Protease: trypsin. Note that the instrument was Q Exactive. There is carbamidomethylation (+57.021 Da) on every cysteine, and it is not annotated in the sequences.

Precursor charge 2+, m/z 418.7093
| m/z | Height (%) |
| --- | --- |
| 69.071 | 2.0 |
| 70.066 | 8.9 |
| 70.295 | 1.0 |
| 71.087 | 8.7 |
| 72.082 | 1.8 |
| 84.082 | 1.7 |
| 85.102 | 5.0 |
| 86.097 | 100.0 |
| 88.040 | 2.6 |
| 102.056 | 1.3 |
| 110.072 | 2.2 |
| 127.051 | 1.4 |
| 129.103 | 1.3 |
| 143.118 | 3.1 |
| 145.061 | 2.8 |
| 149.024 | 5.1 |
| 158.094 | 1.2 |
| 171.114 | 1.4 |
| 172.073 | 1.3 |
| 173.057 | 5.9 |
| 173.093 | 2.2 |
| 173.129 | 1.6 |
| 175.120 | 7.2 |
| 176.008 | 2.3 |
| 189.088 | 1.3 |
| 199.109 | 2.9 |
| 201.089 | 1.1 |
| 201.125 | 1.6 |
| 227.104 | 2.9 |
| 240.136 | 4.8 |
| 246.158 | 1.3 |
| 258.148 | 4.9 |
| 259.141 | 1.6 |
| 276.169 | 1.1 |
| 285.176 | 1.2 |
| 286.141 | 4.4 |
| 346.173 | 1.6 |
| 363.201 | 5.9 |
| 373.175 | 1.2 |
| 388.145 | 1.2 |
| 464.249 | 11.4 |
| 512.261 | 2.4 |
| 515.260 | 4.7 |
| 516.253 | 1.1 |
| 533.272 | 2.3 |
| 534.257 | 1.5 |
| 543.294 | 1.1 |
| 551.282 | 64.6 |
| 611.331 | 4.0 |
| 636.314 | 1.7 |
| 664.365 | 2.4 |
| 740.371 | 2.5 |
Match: DGISTSTR - 0.99
Mods: none | Monoisotopic mass: 835.4036 Da | Matched intensity: 75% | Bonds covered: 6 of 7 | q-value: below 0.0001 | Order not shown by the fragments: D1-G2
Ion assignments: 86.097 imm(L/I), 551.282 y5, 464.249 y4, 175.120 y1, 363.201 y3, 173.057 b2, 258.148 a3, 286.141 b3, 143.118 int(GI-CO), 145.061 a2, 88.040 a1, 664.365 y6, 533.272 y5-H2O, 201.125 int(IS), 259.141 y2-NH3, 346.173 y3-NH3, 173.129 int(IS-CO), 534.257 y5-NH3, 171.114 int(GI), 189.088 int(ST), 158.094 y1-NH3, 373.175 b4, 276.169 y2